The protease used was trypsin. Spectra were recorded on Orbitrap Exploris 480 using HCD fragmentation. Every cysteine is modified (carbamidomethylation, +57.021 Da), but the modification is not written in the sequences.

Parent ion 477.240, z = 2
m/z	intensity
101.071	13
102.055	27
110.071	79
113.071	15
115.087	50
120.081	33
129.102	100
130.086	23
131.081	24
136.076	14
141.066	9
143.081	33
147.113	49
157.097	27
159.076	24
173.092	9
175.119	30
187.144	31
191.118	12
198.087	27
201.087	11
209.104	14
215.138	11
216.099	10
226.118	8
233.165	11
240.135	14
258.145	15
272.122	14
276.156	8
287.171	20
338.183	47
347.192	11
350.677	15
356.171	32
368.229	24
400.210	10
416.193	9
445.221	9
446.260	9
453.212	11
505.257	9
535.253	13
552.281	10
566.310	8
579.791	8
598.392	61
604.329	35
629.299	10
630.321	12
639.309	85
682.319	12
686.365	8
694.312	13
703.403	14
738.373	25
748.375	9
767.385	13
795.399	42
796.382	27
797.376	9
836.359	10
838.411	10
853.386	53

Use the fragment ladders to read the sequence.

The precursor's neutral mass is 952.465 Da, given m/z 477.240 and charge 2+.

y-ion series, C-terminus onward, starting at 19.018 (water plus a proton):
y1 175.119: +156.101 = R
y2 338.183: +163.064 = Y
y3 453.212: +115.029 = D
y4 552.281: +99.069 = V
y5 639.309: +87.028 = S
y6 738.373: +99.064 = V
y7 795.399: +57.026 = G
Beyond the last y ion, up to the whole peptide (MH+): 158.07 = a mass that would fit A + S, or G + T

From the N-terminus, the b series, with one proton (1.007) as its origin:
b2 159.076: +158.069 = a mass that would fit A + S, or G + T
b3 216.099: +57.023 = G

The steps fix [158.069]GVSVDYR, where a mass stands for residues that they leave open.

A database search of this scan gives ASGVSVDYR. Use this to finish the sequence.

158.069 Da is AS, whose residues add up to 158.069.
The peptide's calculated mass is 952.461 Da.

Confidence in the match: secure, 99%
Peak assignments: a2 at 131.081, imm(Y) at 136.076, b2-H2O at 141.066, b2 at 159.076, y1 at 175.119, b3-H2O at 198.087, b3 at 216.099, y2 at 338.183, y3 at 453.212, y4-NH3 at 535.253, y4 at 552.281, y5 at 639.309, y6 at 738.373, y7 at 795.399